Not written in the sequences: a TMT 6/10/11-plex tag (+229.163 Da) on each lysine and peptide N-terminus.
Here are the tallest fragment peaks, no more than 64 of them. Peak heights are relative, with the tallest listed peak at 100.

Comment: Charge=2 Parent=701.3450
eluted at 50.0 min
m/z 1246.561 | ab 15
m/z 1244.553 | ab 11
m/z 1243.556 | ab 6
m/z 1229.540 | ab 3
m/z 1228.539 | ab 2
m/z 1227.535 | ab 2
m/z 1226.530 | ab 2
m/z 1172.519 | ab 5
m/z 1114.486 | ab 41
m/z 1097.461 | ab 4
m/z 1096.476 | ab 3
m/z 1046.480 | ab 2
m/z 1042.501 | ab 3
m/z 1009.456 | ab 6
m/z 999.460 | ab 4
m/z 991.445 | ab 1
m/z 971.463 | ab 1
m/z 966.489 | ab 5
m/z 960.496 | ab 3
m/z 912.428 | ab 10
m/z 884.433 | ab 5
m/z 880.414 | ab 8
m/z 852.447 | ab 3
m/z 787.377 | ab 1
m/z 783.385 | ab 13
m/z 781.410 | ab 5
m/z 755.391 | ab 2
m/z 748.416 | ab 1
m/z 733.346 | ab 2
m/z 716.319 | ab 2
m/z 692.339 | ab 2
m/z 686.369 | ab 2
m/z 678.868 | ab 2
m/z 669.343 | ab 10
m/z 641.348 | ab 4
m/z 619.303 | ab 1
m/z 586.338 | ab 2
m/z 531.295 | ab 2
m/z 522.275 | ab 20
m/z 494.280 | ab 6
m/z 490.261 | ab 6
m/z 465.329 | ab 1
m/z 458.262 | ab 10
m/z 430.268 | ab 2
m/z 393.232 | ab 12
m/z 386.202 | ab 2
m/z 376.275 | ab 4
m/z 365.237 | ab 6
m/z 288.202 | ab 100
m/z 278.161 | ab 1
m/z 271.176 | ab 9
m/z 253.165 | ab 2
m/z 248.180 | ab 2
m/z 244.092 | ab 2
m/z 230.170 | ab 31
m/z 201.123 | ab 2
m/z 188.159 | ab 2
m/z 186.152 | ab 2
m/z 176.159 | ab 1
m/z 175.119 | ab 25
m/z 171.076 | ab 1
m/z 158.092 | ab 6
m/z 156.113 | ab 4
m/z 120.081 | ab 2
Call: YEFNESDLR 0.99
Modifications: only the fixed ones | Chemical formula: C59[13C]4H93N14[15N]O21 | Backbone bonds with an ion: 8 of 8 | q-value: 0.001 | Source protein: Dynein heavy chain, cytoplasmic (Dhc64C, P37276) | Neutral mass: 1400.675 Da
Peak labels: 120.08: immonium F; 158.09: y1-NH3; 175.12: y1; 230.17: whole tag; 244.09: int NE; 271.18: y2-NH3; 288.20: y2; 365.24: a1; 386.20: y3-NH3; 393.23: b1; 490.26: y4; 494.28: a2; 522.28: b2; 619.30: y5; 641.35: a3; 669.34: b3; 692.34: prec-H2O(2+); 716.32: y6-NH3; 733.35: y6; 755.39: a4; 783.39: b4; 880.41: y7; 884.43: a5; 912.43: b5; 971.46: a6; 991.45: y8-H2O; 999.46: b6; 1009.46: y8; 1096.48: b7-H2O; 1097.46: b7-NH3; 1114.49: b7

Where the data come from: Organism of origin: Drosophila melanogaster. Conditions of this sample: run type: fraction series; strain: w1118; material: thorax (skeletal muscle), male; mixed conditions: age 1 week and 8 weeks; fraction: 3. Protein cleavage by trypsin. Spectra were recorded on Orbitrap Fusion using HCD fragmentation.